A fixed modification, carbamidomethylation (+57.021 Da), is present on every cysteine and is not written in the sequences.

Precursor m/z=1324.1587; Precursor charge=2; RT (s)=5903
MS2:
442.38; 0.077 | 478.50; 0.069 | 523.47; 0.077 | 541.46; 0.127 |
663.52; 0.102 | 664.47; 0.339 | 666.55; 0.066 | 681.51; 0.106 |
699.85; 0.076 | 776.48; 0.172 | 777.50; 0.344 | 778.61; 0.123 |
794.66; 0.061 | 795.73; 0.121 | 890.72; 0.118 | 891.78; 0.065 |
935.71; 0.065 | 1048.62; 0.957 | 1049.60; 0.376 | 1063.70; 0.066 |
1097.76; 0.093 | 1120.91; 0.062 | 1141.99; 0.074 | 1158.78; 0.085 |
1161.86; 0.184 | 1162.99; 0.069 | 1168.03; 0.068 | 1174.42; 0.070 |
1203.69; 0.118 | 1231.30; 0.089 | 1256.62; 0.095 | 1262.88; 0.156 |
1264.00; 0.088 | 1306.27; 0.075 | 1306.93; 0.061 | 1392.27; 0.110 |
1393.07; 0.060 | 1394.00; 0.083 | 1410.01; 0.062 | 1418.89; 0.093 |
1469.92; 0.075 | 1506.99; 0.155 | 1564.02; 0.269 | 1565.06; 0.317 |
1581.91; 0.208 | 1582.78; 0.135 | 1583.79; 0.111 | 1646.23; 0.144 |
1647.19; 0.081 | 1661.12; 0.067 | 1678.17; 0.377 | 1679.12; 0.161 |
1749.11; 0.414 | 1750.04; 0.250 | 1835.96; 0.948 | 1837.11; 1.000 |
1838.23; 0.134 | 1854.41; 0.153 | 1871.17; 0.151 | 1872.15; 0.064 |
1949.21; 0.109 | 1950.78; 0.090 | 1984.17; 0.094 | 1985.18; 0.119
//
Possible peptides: {"EIAQVGTISANGDETIGTIIADAMEK": "99%"}
PTMs: none
Chemical formula: C111H187N29O43S
Bond coverage: 17 of 25
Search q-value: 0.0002
Protein's organism: Myxococcus xanthus
Ions assigned: {"1837.11": "y18 13C", "1048.62": "y10", "1835.96": "y18", "1749.11": "y17", "1678.17": "y16", "1049.60": "y10 13C", "777.50": "y7", "664.47": "y6", "1565.06": "y15 13C", "1564.02": "y15", "1750.04": "y17 13C", "1581.91": "b16-H2O", "1161.86": "y11", "1679.12": "y16 13C", "1262.88": "y12", "1506.99": "y14", "1871.17": "b19", "1582.78": "b16-H2O 13C", "541.46": "b5", "778.61": "y7 13C", "795.73": "b8-NH3", "1985.18": "b20 13C", "890.72": "y8", "1949.21": "y19", "681.51": "b7-H2O", "1256.62": "b13", "1984.17": "b20", "1264.00": "y12 13C", "1158.78": "y23-H2O++", "523.47": "b5-H2O", "442.38": "b4", "1469.92": "b15-NH3", "1141.99": "b12", "478.50": "y4", "1162.99": "y11 13C", "1168.03": "y23++", "1661.12": "y16-NH3", "891.78": "y8 13C", "1872.15": "b19 13C", "794.66": "b8-H2O"}

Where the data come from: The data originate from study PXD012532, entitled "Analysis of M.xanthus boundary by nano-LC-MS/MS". The sample was prepared from Myxococcus xanthus DK 1622. Colony cells at interaction zone scraped from CTT agar, sonicated in PBS, reduced/alkylated, filter desalted, trypsin in-solution digest, ZipTip C18; nano-LC C18 (Reprosil) 120 min gradient, LTQ Orbitrap Velos Pro, DDA top10 CID. Conditions of this sample: strain: DK1622; material: colony cells from interaction zone; medium: CTT agar (1.5%); pairing: wild type with wild type (non-boundary); genotype: wild type. Peptides were generated by digestion with trypsin. Which instrument and fragmentation? LTQ Orbitrap Velos and CID. Fragments were measured at unit resolution, so match them within 0.5 m/z.